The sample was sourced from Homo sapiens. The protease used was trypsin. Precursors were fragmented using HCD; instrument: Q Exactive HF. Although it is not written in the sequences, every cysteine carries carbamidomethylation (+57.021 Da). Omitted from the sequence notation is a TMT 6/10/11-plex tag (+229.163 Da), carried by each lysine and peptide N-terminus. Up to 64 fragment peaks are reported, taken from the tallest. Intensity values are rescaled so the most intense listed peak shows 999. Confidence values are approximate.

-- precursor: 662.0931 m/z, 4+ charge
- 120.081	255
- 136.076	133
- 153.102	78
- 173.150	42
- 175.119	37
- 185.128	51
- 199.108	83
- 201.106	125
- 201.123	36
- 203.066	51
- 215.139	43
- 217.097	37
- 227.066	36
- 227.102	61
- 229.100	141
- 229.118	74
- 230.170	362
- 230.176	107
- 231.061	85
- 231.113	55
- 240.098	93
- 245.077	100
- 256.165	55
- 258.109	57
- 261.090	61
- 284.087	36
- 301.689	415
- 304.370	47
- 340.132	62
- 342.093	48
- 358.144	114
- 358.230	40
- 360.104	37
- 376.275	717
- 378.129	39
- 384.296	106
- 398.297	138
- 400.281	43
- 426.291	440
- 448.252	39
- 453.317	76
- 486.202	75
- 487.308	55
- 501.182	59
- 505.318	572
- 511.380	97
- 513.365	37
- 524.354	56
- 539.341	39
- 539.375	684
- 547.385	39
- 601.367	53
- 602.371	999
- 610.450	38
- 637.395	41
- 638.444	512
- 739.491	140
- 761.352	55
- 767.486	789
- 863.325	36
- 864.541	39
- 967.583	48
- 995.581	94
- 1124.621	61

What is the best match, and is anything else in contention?
PVIVEPMEQFDDEDGLPEK
Assignment confidence: almost certain, 99%

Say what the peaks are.
120.08 is imm. F, 199.11 is int EP-28, 201.11 is int PM-28, 201.12 is int VE-28, 203.07 is int DD-28, 227.07 is int DE-18, 227.10 is int EP, 229.10 is int PM, 229.12 is int VE, 230.17 is intact tag, 231.06 is int DD, 240.10 is int EQ-18, 245.08 is int DE, 258.11 is int EQ, 261.09 is int ME, 301.69 is y3^2, 340.13 is int EPM-18, 342.09 is int DDE-18, 358.14 is int EPM, 358.23 is y4^2, 360.10 is int DDE, 376.28 is y1, 378.13 is int FDD, 398.30 is a2, 426.29 is b2, 486.20 is int PMEQ, 487.31 is y2-18, 505.32 is y2, 511.38 is a3, 539.38 is b3, 602.37 is y3, 610.45 is a4, 638.44 is b4, 739.49 is a5, 767.49 is b5, 864.54 is b6, 967.58 is a7, 995.58 is b7, 1124.62 is b8

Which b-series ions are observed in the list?
b2, b3, b4, b5, b6, b7 and b8.